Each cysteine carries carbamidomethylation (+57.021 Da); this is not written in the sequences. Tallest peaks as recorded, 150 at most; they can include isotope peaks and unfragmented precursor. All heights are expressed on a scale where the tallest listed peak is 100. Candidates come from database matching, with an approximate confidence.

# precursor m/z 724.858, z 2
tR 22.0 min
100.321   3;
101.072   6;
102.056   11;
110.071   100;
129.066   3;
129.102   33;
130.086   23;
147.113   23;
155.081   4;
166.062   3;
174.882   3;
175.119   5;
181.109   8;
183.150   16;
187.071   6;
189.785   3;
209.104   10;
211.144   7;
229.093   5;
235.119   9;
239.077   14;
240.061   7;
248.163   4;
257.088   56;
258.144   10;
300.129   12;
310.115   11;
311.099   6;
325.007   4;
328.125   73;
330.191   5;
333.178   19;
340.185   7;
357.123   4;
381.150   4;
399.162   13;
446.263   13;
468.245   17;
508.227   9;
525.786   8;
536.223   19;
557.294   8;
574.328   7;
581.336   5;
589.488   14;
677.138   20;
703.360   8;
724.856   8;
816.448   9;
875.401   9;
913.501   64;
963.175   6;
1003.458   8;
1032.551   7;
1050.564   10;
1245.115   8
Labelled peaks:
m/z 147.113: y1 +K
m/z 333.178: y3 +GE
m/z 446.263: y4 +I
m/z 574.328: y5 +Q
m/z 703.360: y6 +E
m/z 816.448: y7 +I
m/z 913.501: y8 +P
m/z 1050.564: y9 +H
m/z 525.786: y9^2
m/z 257.088: b2 +(fo)-NN
m/z 328.125: b3 +A
m/z 399.162: b4 +A
m/z 536.223: b5 +H
m/z 875.401: b8 +PIE
m/z 1003.458: b9 +Q
m/z 129.102: y1-H2O
m/z 130.086: y1-NH3
m/z 258.144: y2-H2O
m/z 557.294: y5-NH3
m/z 1032.551: y9-H2O
m/z 239.077: b2-H2O
m/z 240.061: b2-NH3
m/z 310.115: b3-H2O
m/z 311.099: b3-NH3
m/z 381.150: b4-H2O
m/z 229.093: a2
m/z 300.129: a3
m/z 508.227: a5
m/z 724.856: parent^2
m/z 181.109: internal AH-CO
m/z 183.150: internal PI-CO
m/z 187.071: internal GE
m/z 209.104: internal AH
m/z 211.144: internal PI
m/z 235.119: internal HP
m/z 340.185: internal PIE
m/z 468.245: internal PIEQ
m/z 101.072: immonium Q
m/z 102.056: immonium E
m/z 110.071: immonium H
Sequences that fit:
* (fo)-NNAAHPIEQIGEK | fairly high
PTMs: formylation on the N-terminus | Monoisotopic mass: 1447.7056 Da | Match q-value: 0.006 | Organism: Pseudomonas aeruginosa | Measured neutral mass: 1447.701 Da | Residues the ladder does not order: N1-N2, G11-E12

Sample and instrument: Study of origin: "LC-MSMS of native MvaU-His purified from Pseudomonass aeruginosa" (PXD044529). The biological material was derived from Pseudomonas aeruginosa PAO1. Experimental condition: strain: MPAO1 mvaU-His; material: purified MvaU-His protein (gel band). Digestion protease: trypsin. Acquired on Q Exactive.